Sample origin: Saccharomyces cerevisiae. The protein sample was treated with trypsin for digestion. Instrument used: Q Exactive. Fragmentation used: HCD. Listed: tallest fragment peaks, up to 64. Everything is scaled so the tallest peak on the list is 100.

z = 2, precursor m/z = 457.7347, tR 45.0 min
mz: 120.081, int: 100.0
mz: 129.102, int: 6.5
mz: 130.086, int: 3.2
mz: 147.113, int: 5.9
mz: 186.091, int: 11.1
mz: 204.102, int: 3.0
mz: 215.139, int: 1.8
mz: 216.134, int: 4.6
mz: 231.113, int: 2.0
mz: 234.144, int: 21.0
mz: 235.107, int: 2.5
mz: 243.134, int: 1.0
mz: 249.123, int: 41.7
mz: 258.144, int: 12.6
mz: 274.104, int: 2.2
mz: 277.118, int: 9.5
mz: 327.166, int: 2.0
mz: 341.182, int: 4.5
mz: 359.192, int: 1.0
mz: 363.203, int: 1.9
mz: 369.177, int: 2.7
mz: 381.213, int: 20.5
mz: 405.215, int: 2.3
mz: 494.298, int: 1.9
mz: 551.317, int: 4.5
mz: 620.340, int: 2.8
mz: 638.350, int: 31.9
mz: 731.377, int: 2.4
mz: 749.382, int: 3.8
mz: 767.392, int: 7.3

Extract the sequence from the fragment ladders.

From precursor m/z 457.7347 and charge 2+, the neutral mass comes to 913.455 Da.

In the y series, reading runs from the C-terminus and begins at water plus a proton (19.018):
y1 147.113: +128.095 = K
y2 234.144: +87.031 = S
y3 381.213: +147.069 = F
y4 494.298: +113.085 = L/I
y5 551.317: +57.019 = G
y6 638.350: +87.033 = S
y7 767.392: +129.042 = E
Taking the last y ion from MH+ leaves 147.07 = F

Assigned peptide FESGIFSK, theoretical mass 913.455 Da. The mass differences alone cannot distinguish L from I.

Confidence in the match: 0.99
Ions assigned:
  147.113 y1 +K
  234.144 y2 +S
  381.213 y3 +F
  494.298 y4 +I
  551.317 y5 +G
  638.350 y6 +S
  767.392 y7 +E
  277.118 b2 +FE
  129.102 y1-H2O
  130.086 y1-NH3
  216.134 y2-H2O
  363.203 y3-H2O
  620.340 y6-H2O
  749.382 y7-H2O
  249.123 a2
  235.107 int FS
  258.144 int SGI
  274.104 int ESG
  405.215 int SGIF
  120.081 Imm-F